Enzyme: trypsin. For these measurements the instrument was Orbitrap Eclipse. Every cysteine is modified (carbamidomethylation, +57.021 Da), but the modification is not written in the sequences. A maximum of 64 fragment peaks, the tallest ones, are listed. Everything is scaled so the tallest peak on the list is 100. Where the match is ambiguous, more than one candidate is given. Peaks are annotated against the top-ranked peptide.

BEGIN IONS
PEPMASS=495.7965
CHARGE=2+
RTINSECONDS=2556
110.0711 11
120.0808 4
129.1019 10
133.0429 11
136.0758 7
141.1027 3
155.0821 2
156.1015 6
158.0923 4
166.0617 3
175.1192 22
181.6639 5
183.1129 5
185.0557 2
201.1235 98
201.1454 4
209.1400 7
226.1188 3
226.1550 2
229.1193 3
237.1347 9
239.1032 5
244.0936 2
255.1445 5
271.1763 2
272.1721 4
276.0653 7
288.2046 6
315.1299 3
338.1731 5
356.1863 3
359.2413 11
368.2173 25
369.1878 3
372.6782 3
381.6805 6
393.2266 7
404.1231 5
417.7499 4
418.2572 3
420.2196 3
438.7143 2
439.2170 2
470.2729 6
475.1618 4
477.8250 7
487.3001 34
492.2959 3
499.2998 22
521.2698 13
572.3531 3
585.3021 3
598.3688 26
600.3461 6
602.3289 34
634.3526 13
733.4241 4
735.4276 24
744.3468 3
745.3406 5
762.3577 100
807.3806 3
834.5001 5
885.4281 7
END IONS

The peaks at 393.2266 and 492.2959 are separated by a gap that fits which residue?
The gap comes to 99.0693. The residue that fits is valine (V), residue mass 99.0684.

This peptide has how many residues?
Number of residues: 9.

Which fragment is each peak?
- y1 +R, 175.1192
- y2 +P, 272.1721
- y4 +IN, 499.2998
- y5 +V, 598.3688
- y6 +H, 735.4276
- y6++, 368.2173
- y7 +V, 834.5001
- y7++, 417.7499
- b4, 393.2266
- b5 +V, 492.2959
- y1-NH3, 158.0923
- y2-NH3, 255.1445
- y3-NH3, 369.1878
- a2, 129.1019
- H immonium, 110.0711

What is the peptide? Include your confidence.
GVVHVINPR [very strong]
Apparently also in the isolation window: DICDQAIR (2+, m/z 495.74): b2 229.1193, y2 288.2046, y3 359.2413, y4 487.3001, y5 602.3289, y6 762.3577